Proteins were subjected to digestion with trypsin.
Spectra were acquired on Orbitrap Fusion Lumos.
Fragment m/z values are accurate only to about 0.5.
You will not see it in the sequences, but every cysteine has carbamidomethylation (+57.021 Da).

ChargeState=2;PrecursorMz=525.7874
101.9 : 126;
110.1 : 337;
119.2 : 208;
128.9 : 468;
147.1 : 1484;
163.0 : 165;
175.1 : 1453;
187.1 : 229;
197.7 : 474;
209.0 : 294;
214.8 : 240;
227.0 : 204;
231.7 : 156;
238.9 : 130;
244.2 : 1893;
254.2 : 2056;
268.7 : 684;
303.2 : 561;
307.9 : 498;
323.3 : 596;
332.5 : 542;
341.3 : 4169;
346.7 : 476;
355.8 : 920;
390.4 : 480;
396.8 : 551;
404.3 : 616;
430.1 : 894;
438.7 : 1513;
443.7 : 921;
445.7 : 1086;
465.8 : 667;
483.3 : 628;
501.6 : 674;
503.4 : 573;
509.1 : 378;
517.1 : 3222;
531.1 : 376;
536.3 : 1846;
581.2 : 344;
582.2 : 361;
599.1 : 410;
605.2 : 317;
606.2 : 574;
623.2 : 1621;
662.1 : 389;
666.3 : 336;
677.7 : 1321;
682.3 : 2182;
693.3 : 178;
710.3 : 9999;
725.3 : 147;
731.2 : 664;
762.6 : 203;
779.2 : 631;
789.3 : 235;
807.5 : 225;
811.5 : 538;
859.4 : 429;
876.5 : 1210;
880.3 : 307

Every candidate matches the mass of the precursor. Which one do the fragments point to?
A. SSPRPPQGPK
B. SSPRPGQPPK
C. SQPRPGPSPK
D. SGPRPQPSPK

B; SSPRPGQPPK.

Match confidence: secure
Fragment annotation:
244.2 y2 +PK
341.3 y3 +P
623.2 y6 +PGQ
876.5 y8 +PR
438.7 y8^2
175.1 b2 +SS
710.3 b7
355.8 b7^2
807.5 b8 +P
606.2 y6-NH3
693.3 b7-NH3
789.3 b8-H2O
682.3 a7
147.1 y1 or a2
254.2 b5-H2O^2 or b3-H2O
517.1 precursor-H2O^2